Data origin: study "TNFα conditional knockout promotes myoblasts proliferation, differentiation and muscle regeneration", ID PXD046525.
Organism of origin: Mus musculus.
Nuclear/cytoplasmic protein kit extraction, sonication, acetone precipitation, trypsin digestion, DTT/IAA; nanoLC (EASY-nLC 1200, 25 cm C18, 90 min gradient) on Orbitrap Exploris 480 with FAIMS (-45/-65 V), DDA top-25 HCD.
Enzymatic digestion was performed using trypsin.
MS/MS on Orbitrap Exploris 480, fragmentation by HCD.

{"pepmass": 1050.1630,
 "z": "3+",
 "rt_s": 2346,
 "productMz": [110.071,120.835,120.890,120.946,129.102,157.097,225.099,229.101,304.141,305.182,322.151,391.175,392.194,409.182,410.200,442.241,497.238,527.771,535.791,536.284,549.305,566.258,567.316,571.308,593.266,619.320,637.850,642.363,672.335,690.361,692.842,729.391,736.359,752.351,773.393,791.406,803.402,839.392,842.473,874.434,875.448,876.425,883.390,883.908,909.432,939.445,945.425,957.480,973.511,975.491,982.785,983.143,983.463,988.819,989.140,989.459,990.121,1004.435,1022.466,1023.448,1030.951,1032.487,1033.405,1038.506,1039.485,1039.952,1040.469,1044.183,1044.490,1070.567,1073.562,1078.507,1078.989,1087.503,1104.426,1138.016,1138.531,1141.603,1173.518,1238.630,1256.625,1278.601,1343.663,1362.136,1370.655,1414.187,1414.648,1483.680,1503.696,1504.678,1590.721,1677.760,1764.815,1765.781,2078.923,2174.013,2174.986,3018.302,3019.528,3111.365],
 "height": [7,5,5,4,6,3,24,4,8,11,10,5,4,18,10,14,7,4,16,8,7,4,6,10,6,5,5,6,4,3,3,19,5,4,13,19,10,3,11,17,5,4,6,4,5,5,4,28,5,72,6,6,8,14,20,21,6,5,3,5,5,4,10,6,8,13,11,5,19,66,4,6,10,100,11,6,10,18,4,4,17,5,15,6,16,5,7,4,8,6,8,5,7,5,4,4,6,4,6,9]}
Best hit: SPHSPSPIATPPSQSSSC[+57.0215]SDAPMLSTVHSAK 0.99
Modifications: carbamidomethylation on C18
Formula: C131H210N38O48S2
Explained intensity: 68%
Observed mass: 3147.467 Da
Peaks accounted for:
ion	m/z
immonium H	110.07
y1-18	129.10
a2	157.10
internal HS	225.10
internal PM	229.10
b3-18	304.14
y3	305.18
b3	322.15
b4-18	391.18
b4	409.18
y4	442.24
internal PPSQS	497.24
b11-18(2+)	527.77
y10(2+)	535.79
internal PSPIAT	567.32
y11(2+)	571.31
b6	593.27
y6	642.36
y13(2+)	672.34
b14(2+)	692.84
y7	729.39
b15(2+)	736.36
y14(2+)	752.35
b8	803.40
y16(2+)	839.39
y8	842.47
b9	874.43
b10-18	957.48
y9	973.51
b10	975.49
b20(2+)	1004.44
b21-18(2+)	1030.95
b21(2+)	1039.95
p-17(3+)	1044.49
y10	1070.57
y21-18(2+)	1078.51
y21-17(2+)	1078.99
y21(2+)	1087.50
y22(2+)	1138.02
y11	1141.60
y23(2+)	1173.52
b13-18	1238.63
b13	1256.63
y25(2+)	1278.60
y13	1343.66
y27-17(2+)	1362.14
y27(2+)	1370.66
y28(2+)	1414.19
y14	1503.70
y15	1590.72
y16	1677.76
y17	1764.82
b21	2078.92
y21	2174.01